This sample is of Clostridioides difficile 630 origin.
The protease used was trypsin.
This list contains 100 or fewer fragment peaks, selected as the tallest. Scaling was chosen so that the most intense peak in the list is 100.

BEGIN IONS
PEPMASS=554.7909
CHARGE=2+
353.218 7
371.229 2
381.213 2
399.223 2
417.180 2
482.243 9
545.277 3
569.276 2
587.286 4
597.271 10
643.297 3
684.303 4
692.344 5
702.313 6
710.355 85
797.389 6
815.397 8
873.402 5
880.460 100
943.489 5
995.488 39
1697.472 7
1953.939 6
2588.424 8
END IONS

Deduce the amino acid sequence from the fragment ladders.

With m/z 554.7909 and charge 2+, the precursor has a neutral mass of 1107.567 Da.

Series: y; read from: C-terminus; start: water plus a proton (19.018):
y 482.243: +463.225 = a gap (residues unknown)
y 597.271: +115.028 = D
y 710.355: +113.084 = L/I
y 880.460: +170.105 = possibly A + V, or G + L/I
y 995.488: +115.028 = D
From the final y ion to the whole peptide (MH+): 113.09 = L/I

With a proton (1.007) as the starting point, the b ladder from the N-terminus reads:
b 399.223: +398.216 = a gap (residues unknown)
b 815.397: +416.174 = a gap (residues unknown)
b 943.489: +128.092 = K
Last b ion to whole peptide (MH+, less water): 147.07 = F

b 815.397 plus y 482.243 differs from the neutral mass plus two protons by 188.06 = possibly G + M

The steps fix LD(170.105 Da)LD(188.06 Da)KF, where a mass stands for residues that they leave open. Leu and Ile weigh the same, so both are written L.

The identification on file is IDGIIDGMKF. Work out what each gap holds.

The gap of 170.105 is GI, calculated 170.106.
The gap of 188.06 is GM, calculated 188.062.
The peptide's calculated mass is 1107.563 Da.

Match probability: 99%
Annotated peaks:
482.243: y(4)
597.271: y(5)
710.355: y(6)
880.460: y(8)
995.488: y(9)
399.223: b(4)
815.397: b(8)
943.489: b(9)
692.344: y(6)-H2O
381.213: b(4)-H2O
797.389: b(8)-H2O
371.229: a(4)
417.180: int(IDGM)